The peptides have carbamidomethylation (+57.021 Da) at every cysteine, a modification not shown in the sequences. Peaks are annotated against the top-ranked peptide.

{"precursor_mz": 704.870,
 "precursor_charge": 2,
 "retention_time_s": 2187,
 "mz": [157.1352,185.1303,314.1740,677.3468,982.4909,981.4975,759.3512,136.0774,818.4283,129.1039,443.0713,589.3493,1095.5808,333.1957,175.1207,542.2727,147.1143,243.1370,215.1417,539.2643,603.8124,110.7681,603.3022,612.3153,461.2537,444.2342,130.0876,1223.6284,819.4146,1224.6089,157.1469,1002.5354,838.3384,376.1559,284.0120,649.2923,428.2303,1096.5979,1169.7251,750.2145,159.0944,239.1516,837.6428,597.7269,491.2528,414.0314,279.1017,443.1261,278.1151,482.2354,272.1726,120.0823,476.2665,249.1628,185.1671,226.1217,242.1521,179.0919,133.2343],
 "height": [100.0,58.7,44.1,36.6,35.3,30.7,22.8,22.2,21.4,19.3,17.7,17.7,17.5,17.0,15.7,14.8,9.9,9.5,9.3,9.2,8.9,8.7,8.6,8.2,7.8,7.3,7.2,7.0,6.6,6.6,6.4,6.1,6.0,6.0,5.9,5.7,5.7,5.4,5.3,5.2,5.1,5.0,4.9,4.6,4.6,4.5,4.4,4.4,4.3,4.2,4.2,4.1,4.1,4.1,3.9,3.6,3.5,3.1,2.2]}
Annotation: 129.1039 (y1-H2O), 130.0876 (y1-NH3), 136.0774 (Y immonium), 147.1143 (y1), 157.1352 (a2), 185.1303 (b2), 215.1417 (int. IE-CO), 243.1370 (int. IE), 279.1017 (int. YN(+0.98)), 314.1740 (b3), 539.2643 (b9(2+)), 603.8124 (y10-H2O(2+)), 982.4909 (y8), 1095.5808 (y9), 1224.6089 (y10)
Proposed peptides:
1. AIELYN(+0.98)DKEKGK, probability 0.90
Formula: C62H101N15O22
Explained intensity: 49%
Bonds covered: 5 of 11
Protein: Ubiquitin thioesterase otulin (OTULIN, Q96BN8)
Position in protein: 240-251
Organism: Homo sapiens
Measured neutral mass: 1407.725 Da
Residues whose order the peaks leave open: A1-I2, Y5-E9, K10-G11

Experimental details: Species of origin: Homo sapiens. enzyme=trypsin. Peptide fragmentation: HCD.